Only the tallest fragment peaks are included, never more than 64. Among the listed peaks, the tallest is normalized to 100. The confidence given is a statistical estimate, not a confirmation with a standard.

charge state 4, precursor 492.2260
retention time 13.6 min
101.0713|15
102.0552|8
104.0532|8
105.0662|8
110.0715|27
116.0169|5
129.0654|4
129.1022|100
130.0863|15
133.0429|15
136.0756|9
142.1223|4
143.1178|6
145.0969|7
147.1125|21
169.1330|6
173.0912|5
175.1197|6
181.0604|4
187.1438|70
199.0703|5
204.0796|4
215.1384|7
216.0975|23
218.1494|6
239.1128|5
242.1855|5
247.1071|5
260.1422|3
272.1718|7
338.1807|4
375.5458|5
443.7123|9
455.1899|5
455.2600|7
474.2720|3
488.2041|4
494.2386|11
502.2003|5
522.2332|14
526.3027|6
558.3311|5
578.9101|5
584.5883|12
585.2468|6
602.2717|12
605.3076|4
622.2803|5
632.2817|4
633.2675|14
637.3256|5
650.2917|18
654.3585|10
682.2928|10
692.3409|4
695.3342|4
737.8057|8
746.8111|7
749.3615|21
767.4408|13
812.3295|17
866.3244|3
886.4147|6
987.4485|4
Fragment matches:
147.1125 y1 +K
218.1494 y2 +A
522.2332 y5 +GSC(cam)
650.2917 y6 +Q
749.3615 y7 +V
886.4147 y8 +H
443.7123 y8^2
494.2386 y9^2 +T
602.2717 y11^2 +SE
682.2928 y12^2 +C(cam)
455.1899 y12^3
746.8111 y13^2 +E
812.3295 y14^2 +M
584.5883 y15^3 +K
622.2803 y16^3 +L
215.1384 b2 +TL
474.2720 b4 +KM
129.1022 y1-18
130.0863 y1-17
632.2817 y6-18
633.2675 y6-17
737.8057 y13-18^2
187.1438 a2
239.1128 int. TH
242.1855 int. LK
260.1422 int. KM
338.1807 int. THV
101.0713 imm. Q
102.0552 imm. E
104.0532 imm. M
110.0715 imm. H
133.0429 imm. C(cam)
Likeliest peptide: TLKMEC(cam)SETHVQGSC(cam)AK
Assignment confidence: 0.99
Elemental formula: C78H132N24O29S3
Calculated monoisotopic mass: 1964.8754 Da
Explained intensity: 71%
Backbone bonds with an ion: 13 of 16
Residues whose order the peaks leave open: S7-E8, G13-C15

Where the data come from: The sample is from Homo sapiens. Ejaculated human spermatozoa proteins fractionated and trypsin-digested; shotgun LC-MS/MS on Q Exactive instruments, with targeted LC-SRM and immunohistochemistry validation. Recorded for this sample: material: ejaculated spermatozoa. Protease: trypsin. The fragmentation method was HCD.